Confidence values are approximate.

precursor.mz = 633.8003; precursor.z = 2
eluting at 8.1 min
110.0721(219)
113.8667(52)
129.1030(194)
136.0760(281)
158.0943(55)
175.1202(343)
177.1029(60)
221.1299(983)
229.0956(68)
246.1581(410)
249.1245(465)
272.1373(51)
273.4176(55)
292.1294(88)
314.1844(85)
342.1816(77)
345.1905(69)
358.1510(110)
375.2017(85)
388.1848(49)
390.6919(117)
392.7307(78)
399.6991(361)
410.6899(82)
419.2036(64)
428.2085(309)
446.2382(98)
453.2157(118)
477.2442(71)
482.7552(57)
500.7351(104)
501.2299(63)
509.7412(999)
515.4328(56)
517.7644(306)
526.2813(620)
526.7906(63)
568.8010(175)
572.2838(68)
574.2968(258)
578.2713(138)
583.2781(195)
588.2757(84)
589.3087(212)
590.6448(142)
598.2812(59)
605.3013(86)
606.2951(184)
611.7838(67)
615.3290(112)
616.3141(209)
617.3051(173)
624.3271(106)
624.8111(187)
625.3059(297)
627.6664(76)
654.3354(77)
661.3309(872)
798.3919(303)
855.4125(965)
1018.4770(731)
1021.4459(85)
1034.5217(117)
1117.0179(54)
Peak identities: y1+ = 175.12 | y2+ = 246.16 | y3+ = 375.20 | y4+ = 446.24 | y5+ = 574.30 | y6+ = 661.33 | y7+ = 798.39 | y7++ = 399.70 | y8+ = 855.41 | y8++ = 428.21 | y9+ = 1018.48 | y9++ = 509.74 | y10++ = 583.28 | b2+ = 249.12 | b9+ = 1021.45 | y1-NH3+ = 158.09 | y7-H2O++ = 390.69 | y8-H2O++ = 419.20 | y9-H2O++ = 500.74 | y9-NH3++ = 501.23 | a2+ = 221.13 | YGH internal = 358.15 | imm(H) = 110.07 | imm(Y) = 136.08
Plausible peptides:
1. TFYGHSQAEAR, probability 99%
Theoretical neutral mass: 1265.5789 Da
Bonds covered: 10 of 10
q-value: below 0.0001
Measured neutral mass: 1265.586 Da
Stretches of unproven order: none

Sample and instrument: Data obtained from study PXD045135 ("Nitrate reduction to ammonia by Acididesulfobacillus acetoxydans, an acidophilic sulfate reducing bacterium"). The sample was obtained from Acididesulfobacillus acetoxydans. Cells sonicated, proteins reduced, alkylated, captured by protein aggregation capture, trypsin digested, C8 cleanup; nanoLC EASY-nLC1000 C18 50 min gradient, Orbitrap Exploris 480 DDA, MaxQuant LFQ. Sample details: strain: DSM 29876; material: cells; medium: anoxic basal medium with glycerol and yeast extract; time: mid-exponential phase; treatment: sulfate as electron acceptor (20 mM sulfate). Digestion: trypsin. MS2 spectra: HCD, acquired on Orbitrap Exploris 480.